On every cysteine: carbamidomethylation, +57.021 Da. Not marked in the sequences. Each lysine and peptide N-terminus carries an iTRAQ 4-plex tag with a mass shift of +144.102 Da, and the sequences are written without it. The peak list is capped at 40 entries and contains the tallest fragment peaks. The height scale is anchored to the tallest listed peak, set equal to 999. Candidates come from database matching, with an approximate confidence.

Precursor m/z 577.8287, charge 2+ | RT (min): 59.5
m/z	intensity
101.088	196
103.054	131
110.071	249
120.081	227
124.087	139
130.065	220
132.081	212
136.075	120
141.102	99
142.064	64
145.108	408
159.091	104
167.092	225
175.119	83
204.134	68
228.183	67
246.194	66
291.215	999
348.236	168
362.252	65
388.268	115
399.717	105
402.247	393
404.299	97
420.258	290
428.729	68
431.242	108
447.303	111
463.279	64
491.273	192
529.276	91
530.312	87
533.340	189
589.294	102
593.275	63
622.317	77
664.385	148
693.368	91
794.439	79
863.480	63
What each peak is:
m/z 291.215: y1
m/z 420.258: y2
m/z 533.340: y3
m/z 664.385: y4
m/z 863.480: y6
m/z 491.273: b3
m/z 622.317: b4
m/z 402.247: y2-H2O
m/z 463.279: a3
m/z 120.081: immonium F
m/z 145.108: intact tag
Likeliest peptide: FAQMLEK 99%
Mods: only the fixed ones; Elemental formula: C47[13C]6H87N11[15N]2O13S; Calculated mass: 1153.6409 Da; Precursor error: +1.7 ppm; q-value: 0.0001; Order not fixed by the main ion series: A2-Q3

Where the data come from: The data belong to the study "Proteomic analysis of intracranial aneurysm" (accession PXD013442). Sample: Homo sapiens. Conditions of this sample: material: brain vessel tissue; groups in itraq mix: control and three intracranial aneurysm subgroups (pooled). The digest was prepared with trypsin. Fragmentation by HCD; spectra measured on LTQ Orbitrap.